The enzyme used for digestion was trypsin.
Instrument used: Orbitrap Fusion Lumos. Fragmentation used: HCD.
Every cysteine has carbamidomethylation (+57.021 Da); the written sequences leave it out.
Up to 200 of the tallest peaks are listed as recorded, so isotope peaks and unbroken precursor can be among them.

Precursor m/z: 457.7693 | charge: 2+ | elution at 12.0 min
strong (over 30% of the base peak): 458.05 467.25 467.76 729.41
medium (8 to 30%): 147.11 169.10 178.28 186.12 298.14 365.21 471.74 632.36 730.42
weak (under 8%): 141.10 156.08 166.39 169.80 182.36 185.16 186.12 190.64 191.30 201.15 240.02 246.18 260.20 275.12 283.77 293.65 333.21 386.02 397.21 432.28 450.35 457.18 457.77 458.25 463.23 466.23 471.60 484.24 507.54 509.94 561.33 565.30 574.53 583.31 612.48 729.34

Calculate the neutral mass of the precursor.
The neutral mass is 913.524 Da, from (m/z − 1.00728) × 2.

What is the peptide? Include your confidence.
- GKPAEVSVK | 99%

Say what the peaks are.
y1 147.11, b2-NH3 169.10, b2 186.12, y2 246.18, int(PAE) 298.14, y3 333.21, y7++ 365.21, int(PAEV) 397.21, y4 432.28, prec++ 457.77, b5-NH3 466.23, int(PAEVS) 484.24, y5 561.33, b6-NH3 565.30, int(PAEVSV) 583.31, y6 632.36, y7 729.41, y7 13C 730.42

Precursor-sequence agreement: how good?
The calculated m/z equals 457.7689; accordingly, the error equals +0.8 ppm.

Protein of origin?
Rap guanine nucleotide exchange factor 1 (RAPGEF1, Q13905, Homo sapiens), residues 34 to 42.

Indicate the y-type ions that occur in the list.
y1, y2, y3, y4, y5, y6 and y7.

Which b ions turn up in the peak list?
b2.